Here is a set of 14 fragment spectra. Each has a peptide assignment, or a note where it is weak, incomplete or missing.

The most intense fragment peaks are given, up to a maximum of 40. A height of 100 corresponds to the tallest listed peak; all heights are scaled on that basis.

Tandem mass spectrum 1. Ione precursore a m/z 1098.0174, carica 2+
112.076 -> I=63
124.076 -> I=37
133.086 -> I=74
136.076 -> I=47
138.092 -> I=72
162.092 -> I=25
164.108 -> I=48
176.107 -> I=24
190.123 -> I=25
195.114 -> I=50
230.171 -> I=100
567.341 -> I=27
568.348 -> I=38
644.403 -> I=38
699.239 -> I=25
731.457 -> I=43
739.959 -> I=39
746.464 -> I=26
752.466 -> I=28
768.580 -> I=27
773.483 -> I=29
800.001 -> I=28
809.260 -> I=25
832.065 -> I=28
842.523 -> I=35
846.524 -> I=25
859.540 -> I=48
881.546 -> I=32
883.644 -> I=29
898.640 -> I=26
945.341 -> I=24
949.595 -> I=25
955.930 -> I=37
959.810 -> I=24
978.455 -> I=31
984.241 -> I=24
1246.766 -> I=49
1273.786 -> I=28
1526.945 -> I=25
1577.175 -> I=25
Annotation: 136.076 (Y immonium), 230.171 (cleaved tag)
Hits:
  [Acetyl]-MIMSSYLM[Oxidation]DSNYIDPK[TMT6plex], 45%
  [Acetyl]-MIM[Oxidation]SSYLMDSNYIDPK[TMT6plex], 10%
  [Acetyl]-M[Oxidation]IMSSYLMDSNYIDPK[TMT6plex], 5%

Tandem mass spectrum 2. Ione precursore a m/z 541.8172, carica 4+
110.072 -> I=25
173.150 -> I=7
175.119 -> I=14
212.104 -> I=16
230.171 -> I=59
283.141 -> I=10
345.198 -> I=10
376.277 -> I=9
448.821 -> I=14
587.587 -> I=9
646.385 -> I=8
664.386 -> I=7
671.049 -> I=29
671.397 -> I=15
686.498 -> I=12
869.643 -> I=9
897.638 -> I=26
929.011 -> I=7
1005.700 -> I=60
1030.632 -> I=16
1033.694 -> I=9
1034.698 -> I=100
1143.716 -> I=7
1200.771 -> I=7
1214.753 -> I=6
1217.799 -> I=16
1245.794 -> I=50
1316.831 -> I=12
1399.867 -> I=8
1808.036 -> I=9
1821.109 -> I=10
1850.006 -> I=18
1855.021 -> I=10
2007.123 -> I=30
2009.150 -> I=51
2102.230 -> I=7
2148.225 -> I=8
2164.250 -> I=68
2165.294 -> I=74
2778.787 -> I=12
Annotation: 175.119 (y(1) +R), 1030.632 (b(5)), 1143.716 (b(6) +L), 1214.753 (b(7) +A), 2164.250 (prec), 230.171 (cleaved tag)
Hits:
  [TMT6plex]-QSK[TMT6plex]VELAC[Carbamidomethyl]GK[TMT6plex]SNR, 90%

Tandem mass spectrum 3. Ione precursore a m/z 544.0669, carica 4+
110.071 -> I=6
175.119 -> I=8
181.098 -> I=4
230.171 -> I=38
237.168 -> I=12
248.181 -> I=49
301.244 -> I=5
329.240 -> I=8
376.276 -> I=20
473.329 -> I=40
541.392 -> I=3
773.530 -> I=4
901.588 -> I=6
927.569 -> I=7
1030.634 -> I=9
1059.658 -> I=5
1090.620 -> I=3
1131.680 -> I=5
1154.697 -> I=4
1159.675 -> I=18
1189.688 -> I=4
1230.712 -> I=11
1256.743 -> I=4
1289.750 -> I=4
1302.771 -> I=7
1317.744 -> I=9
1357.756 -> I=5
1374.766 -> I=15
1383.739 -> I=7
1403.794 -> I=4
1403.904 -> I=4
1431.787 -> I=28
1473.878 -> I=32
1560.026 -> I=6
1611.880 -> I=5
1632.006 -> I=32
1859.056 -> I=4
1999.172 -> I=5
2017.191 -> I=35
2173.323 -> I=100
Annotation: 376.276 (y(1) +K[TMT6plex]), 473.329 (y(2) +P), 237.168 (y(2)(2+)), 329.240 (b(1) +[TMT6plex]-V), 773.530 (b(3) +SK[TMT6plex]), 901.588 (b(4) +Q), 1030.634 (b(5) +E), 1159.675 (b(6) +E), 1230.712 (b(7) +A), 1317.744 (b(8) +S), 1374.766 (b(9) +G), 1431.787 (b(10) +G), 1611.880 (b(12)-18), 301.244 (a(1)), 1131.680 (a(6)), 1289.750 (a(8)), 1403.794 (a(10)), 230.171 (cleaved tag)
Hits:
  [TMT6plex]-VSK[TMT6plex]QEEASGGPTAPK[TMT6plex], 99%

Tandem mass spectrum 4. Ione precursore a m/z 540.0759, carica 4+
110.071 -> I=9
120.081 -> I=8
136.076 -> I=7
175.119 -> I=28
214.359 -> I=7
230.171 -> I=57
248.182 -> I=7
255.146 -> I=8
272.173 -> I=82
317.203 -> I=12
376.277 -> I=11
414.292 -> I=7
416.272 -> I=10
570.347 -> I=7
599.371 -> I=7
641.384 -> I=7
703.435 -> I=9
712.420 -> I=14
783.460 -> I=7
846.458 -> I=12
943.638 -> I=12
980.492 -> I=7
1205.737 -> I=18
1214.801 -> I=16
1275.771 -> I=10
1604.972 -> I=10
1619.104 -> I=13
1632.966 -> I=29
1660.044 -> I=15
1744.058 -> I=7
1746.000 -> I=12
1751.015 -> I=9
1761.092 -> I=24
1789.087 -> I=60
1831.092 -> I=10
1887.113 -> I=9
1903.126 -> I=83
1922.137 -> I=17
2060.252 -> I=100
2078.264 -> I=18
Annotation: 376.277 (y(1) +K[TMT6plex]), 1275.771 (y(8)), 317.203 (b(1) +[TMT6plex]-S), 570.347 (b(4) +PGV), 641.384 (b(5) +A), 712.420 (b(6) +A), 783.460 (b(7) +A), 943.638 (y(5)-17), 230.171 (cleaved tag)
Hits:
  [TMT6plex]-SPGVAAAVAEDGGLK[TMT6plex]K[TMT6plex], 90%

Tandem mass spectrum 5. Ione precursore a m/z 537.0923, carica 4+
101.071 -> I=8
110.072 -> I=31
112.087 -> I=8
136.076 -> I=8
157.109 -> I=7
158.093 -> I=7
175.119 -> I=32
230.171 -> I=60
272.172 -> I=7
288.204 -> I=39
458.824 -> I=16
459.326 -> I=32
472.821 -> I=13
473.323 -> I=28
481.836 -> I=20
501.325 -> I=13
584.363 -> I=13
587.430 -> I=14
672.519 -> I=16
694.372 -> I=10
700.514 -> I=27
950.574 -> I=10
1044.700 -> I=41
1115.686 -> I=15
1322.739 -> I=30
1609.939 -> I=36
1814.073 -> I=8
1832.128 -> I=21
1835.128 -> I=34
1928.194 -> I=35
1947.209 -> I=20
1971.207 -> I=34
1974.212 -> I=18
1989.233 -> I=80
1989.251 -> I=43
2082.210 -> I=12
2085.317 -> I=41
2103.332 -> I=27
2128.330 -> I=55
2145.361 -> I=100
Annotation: 175.119 (y(1) +R), 272.172 (y(2) +P), 950.574 (b(4)), 1971.207 (b(11)), 157.109 (y(1)-18), 158.093 (y(1)-17), 2145.361 (prec), 112.087 (R-17 immonium), 136.076 (Y immonium), 230.171 (cleaved tag)
Hits:
  [TMT6plex]-AYK[TMT6plex]EPLK[TMT6plex]SLRPR, 90%

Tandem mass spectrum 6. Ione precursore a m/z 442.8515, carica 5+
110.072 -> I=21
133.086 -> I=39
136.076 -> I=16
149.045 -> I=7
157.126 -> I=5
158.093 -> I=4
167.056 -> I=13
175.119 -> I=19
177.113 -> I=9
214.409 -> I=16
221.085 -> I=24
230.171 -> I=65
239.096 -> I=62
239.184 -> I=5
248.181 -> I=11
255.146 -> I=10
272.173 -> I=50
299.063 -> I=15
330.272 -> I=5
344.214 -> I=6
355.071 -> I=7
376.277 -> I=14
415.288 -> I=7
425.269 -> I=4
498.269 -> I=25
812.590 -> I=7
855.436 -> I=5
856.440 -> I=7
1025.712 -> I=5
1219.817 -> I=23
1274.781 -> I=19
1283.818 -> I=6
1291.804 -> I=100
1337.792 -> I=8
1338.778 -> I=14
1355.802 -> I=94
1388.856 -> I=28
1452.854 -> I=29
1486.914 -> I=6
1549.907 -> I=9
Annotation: 175.119 (y(1) +R), 272.173 (y(2) +P), 498.269 (y(4) +PE), 855.436 (y(7) +PPY), 1355.802 (b(7)), 1452.854 (b(8) +P), 1549.907 (b(9) +P), 158.093 (y(1)-17), 255.146 (y(2)-17), 1291.804 (b(7)-64), 1337.792 (b(7)-18), 1338.778 (b(7)-17), 1388.856 (b(8)-64), 812.590 (a(3)), 136.076 (Y immonium), 230.171 (cleaved tag)
Hits:
  [TMT6plex]-RK[TMT6plex]PM[Oxidation]RPDPPYPEPR, 90%

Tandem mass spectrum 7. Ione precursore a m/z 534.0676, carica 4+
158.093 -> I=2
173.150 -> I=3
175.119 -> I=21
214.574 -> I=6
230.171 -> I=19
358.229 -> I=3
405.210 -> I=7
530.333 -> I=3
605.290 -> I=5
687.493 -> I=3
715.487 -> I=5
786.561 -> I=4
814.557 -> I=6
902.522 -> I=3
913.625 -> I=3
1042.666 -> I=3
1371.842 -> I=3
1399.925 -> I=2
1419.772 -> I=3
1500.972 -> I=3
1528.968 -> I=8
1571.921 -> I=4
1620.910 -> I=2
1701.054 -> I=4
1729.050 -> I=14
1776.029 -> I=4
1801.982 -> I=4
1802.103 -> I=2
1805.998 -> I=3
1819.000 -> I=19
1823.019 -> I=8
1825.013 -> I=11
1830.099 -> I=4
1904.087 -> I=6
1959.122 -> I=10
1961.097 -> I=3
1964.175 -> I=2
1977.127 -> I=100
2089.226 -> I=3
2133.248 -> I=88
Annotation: 175.119 (y(1) +R), 405.210 (y(3) +TE), 605.290 (y(5) +AE), 1776.029 (y(11)), 358.229 (b(1) +[TMT6plex]-Q), 715.487 (b(2) +K[TMT6plex]), 814.557 (b(3) +V), 913.625 (b(4) +V), 1042.666 (b(5) +E), 1399.925 (b(6) +K[TMT6plex]), 1528.968 (b(7) +E), 1729.050 (b(9) +AE), 1830.099 (b(10) +T), 158.093 (y(1)-17), 687.493 (a(2)), 786.561 (a(3)), 1500.972 (a(7)), 1701.054 (a(9)), 1802.103 (a(10)), 2133.248 (prec), 230.171 (cleaved tag)
Hits:
  [TMT6plex]-QK[TMT6plex]VVEK[TMT6plex]EAETER, 99%

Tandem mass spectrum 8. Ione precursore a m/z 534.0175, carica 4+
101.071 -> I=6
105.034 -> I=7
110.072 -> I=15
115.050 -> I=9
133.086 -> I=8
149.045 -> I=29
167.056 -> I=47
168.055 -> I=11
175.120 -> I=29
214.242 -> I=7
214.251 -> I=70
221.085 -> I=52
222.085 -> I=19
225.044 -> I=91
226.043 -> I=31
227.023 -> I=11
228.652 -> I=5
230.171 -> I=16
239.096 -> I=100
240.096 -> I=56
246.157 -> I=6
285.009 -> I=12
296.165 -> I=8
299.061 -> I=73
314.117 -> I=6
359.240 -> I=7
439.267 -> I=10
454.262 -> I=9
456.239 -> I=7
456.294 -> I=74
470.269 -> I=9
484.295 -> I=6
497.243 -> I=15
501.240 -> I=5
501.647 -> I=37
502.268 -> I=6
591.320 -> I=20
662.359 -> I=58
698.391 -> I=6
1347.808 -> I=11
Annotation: 175.120 (y(1) +R), 246.157 (y(2) +A), 359.240 (y(3) +L), 456.294 (y(4) +P), 228.652 (y(4)(2+)), 698.391 (y(7) +GGQ), 454.262 (b(2) +[TMT6plex]-SH), 591.320 (b(3) +H), 296.165 (b(3)(2+)), 662.359 (b(4) +A), 497.243 (b(7)(2+) +PM[Oxidation]S), 439.267 (y(4)-17), 101.071 (Q immonium), 110.072 (H immonium), 230.171 (cleaved tag)
Hits:
  [TMT6plex]-SHHAPM[Oxidation]SPGSSGGGGQPLAR, 90%

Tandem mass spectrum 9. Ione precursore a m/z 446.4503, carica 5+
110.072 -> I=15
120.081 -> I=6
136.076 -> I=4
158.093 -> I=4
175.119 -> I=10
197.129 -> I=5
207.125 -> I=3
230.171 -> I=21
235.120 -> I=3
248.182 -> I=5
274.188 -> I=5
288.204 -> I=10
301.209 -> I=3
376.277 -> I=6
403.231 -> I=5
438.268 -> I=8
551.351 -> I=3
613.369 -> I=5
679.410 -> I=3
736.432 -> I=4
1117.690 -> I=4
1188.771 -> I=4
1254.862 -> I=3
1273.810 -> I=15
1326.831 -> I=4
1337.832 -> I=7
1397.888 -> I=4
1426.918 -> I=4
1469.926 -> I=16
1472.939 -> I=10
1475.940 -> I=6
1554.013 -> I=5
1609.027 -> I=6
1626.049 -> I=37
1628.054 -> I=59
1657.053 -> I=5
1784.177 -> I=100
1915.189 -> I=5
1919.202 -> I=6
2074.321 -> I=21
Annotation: 175.119 (y(1) +R), 274.188 (y(2) +V), 403.231 (y(3) +E), 613.369 (y(5) +PI), 301.209 (b(1) +[TMT6plex]-A), 438.268 (b(2) +H), 551.351 (b(3) +L), 679.410 (b(4) +Q), 736.432 (b(5) +G), 158.093 (y(1)-17), 110.072 (H immonium), 230.171 (cleaved tag)
Hits:
  [TMT6plex]-AHLQGPLSHPHPNPIEVR, 90%

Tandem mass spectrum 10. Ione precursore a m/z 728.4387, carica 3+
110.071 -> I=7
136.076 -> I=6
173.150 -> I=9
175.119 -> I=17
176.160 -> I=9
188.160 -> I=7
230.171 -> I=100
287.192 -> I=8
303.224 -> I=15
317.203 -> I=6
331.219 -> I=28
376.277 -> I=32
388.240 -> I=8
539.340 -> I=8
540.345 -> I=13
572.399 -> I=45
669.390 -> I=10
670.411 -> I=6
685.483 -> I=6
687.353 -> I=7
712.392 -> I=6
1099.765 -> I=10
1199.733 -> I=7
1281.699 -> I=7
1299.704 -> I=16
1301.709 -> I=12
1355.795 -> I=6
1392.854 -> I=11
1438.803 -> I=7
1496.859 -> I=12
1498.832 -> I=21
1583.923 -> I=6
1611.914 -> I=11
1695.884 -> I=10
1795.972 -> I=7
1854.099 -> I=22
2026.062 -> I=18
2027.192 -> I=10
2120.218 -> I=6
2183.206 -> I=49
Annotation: 376.277 (y(1) +K[TMT6plex]), 572.399 (y(3) +PV), 685.483 (y(4) +I), 1099.765 (y(6) +GK[TMT6plex]), 331.219 (b(1) +[TMT6plex]-T), 1498.832 (b(10)), 1611.914 (b(11) +I), 303.224 (a(1)), 1583.923 (a(11)), 230.171 (cleaved tag)
Hits:
  [TMT6plex]-TPEENGNLGK[TMT6plex]IPVK[TMT6plex], 90%

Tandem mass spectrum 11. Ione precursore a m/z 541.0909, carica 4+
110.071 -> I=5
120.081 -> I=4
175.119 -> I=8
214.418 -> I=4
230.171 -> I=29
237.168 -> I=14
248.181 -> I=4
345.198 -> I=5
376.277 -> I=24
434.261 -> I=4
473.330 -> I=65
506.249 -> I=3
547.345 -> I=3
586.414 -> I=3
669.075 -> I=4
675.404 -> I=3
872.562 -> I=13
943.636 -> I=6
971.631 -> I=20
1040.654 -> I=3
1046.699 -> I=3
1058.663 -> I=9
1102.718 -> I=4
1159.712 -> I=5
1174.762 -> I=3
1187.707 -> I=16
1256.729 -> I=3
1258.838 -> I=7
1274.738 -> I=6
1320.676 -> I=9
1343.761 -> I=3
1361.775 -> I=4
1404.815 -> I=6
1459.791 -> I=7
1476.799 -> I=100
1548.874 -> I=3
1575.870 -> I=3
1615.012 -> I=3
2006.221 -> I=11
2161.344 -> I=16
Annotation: 175.119 (y(1) +R), 1258.838 (y(6)), 1615.012 (y(10)), 434.261 (b(2) +[TMT6plex]-GF), 547.345 (b(3) +I), 675.404 (b(5) +AG), 2161.344 (prec), 120.081 (F immonium), 230.171 (cleaved tag)
Hits:
  [TMT6plex]-GFIAGIDLK[TMT6plex]QQK[TMT6plex]R, 90%

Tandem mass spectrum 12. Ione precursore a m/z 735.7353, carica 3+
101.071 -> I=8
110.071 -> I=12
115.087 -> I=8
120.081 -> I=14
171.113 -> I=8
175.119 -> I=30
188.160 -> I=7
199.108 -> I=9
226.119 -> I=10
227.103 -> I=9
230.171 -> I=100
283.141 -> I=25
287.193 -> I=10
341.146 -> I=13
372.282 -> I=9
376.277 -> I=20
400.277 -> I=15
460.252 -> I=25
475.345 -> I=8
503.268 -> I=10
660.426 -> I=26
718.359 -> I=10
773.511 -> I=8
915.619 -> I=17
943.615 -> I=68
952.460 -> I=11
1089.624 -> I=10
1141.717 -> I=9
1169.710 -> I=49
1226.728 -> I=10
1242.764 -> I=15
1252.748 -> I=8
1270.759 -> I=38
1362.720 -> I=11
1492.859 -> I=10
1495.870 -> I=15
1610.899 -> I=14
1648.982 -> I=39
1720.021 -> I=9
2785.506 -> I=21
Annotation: 376.277 (y(1) +K[TMT6plex]), 475.345 (y(2) +V), 660.426 (y(5) +GGA), 773.511 (y(6) +I), 503.268 (b(3) +[TMT6plex]-SAD), 718.359 (b(6) +AGS), 952.460 (b(8) +FS), 101.071 (Q immonium), 120.081 (F immonium), 230.171 (cleaved tag)
Hits:
  [TMT6plex]-SADAGSFSPTPGQIGGAVK[TMT6plex], 90%

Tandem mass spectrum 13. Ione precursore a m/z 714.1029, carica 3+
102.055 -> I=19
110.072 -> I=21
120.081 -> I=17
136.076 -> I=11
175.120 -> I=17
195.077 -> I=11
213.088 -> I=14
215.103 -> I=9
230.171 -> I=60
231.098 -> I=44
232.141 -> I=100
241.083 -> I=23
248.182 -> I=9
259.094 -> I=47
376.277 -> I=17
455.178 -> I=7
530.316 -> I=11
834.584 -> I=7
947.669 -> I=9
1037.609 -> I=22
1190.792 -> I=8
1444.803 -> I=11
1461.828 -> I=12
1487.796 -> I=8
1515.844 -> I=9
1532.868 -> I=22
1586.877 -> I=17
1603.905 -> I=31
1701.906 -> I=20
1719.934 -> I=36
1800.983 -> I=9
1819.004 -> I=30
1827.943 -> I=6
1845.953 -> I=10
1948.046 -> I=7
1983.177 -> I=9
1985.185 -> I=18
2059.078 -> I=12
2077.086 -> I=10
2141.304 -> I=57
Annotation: 376.277 (y(1) +K[TMT6plex]), 834.584 (y(3) +TK[TMT6plex]), 947.669 (y(4) +I), 1190.792 (y(7) +GSV), 530.316 (b(4)), 120.081 (F immonium), 230.171 (cleaved tag)
Hits:
  [TMT6plex]-ASAAFSSVGSVITK[TMT6plex]K[TMT6plex], 90%

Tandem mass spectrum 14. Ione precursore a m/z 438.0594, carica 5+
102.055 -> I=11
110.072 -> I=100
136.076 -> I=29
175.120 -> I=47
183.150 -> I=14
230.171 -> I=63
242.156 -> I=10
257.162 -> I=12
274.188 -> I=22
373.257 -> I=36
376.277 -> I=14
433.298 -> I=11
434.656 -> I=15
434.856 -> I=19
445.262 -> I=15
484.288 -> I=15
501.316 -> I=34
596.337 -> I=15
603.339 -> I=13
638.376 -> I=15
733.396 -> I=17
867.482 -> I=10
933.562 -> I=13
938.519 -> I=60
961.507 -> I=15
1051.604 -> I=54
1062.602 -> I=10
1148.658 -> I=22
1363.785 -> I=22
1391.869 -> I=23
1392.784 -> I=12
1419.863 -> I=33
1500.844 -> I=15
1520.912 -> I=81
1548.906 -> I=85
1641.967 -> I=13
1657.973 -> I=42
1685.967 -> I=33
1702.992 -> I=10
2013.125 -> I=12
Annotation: 175.120 (y(1) +R), 274.188 (y(2) +V), 373.257 (y(3) +V), 501.316 (y(4) +Q), 638.376 (y(5) +H), 445.262 (b(2) +[TMT6plex]-QS), 933.562 (b(4) +MK[TMT6plex]), 1062.602 (b(5) +E), 1419.863 (b(6) +K[TMT6plex]), 1548.906 (b(7) +E), 1685.967 (b(8) +H), 257.162 (y(2)-17), 484.288 (y(4)-17), 1391.869 (a(6)), 1520.912 (a(7)), 1657.973 (a(8)), 434.656 (prec-17(5+)), 102.055 (E immonium), 110.072 (H immonium), 230.171 (cleaved tag), 434.856 (prec-17(5+) isotope)
Hits:
  [TMT6plex]-QSMK[TMT6plex]EK[TMT6plex]EHQVVR, 99%

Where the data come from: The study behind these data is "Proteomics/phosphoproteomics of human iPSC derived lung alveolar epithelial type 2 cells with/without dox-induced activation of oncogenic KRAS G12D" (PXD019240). Biological source: Homo sapiens. The peptides come from proteins digested with trypsin. Acquired on Q Exactive HF-X. Peaks come from MaxQuant's processed lists, in which most multiply charged fragments are given as 1+.